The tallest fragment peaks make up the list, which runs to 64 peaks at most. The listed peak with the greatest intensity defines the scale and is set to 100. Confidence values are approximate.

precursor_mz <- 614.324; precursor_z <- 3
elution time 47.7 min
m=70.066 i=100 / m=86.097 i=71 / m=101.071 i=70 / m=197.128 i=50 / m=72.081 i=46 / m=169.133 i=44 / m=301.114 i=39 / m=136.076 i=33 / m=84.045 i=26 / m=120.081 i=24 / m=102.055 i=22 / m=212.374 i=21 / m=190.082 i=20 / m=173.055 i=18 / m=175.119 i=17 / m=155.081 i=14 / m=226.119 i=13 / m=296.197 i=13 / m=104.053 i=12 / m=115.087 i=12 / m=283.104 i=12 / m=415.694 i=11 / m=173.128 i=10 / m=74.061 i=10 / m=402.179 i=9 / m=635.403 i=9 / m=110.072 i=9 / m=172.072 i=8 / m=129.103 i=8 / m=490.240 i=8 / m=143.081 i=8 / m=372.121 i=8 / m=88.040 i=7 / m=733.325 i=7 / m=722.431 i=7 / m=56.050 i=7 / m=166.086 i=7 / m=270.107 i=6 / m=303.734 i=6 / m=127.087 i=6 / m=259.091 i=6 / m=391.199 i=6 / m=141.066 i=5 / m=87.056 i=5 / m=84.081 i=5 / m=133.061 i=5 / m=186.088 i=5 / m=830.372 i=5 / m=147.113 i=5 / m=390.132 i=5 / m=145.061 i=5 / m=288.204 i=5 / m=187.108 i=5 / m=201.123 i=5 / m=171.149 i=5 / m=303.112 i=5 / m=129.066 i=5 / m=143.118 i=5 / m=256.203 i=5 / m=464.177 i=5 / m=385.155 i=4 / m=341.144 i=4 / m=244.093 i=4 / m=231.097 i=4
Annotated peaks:
175.119	y1
288.204	y2
635.403	y5
722.431	y6
173.055	b2
301.114	b3
464.177	b4
283.104	b3-18
88.040	a1
145.061	a2
169.133	int PV-28
186.088	int GQ
187.108	int VS
197.128	int PV
296.197	int PVV
70.066	imm P
72.081	imm V
84.045	imm Q-17
86.097	imm L/I
101.071	imm Q
110.072	imm H
136.076	imm Y
Best match: DGQYPVVSSSVSPHLLR 90%
Share of listed intensity explained: 63%
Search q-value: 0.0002
Precursor neutral mass: 1839.950 Da

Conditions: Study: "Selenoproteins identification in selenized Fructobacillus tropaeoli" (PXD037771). The sample material stems from Fructobacillus tropaeoli. Sample conditions: strain: CRL 2034; material: cell-free extract; medium: MRSf; time: 24 h growth; extract: size-exclusion chromatography selenium peak fraction, trypsin digest. Proteolysis was carried out with trypsin. Mass spectrometer Q Exactive HF, fragmentation HCD.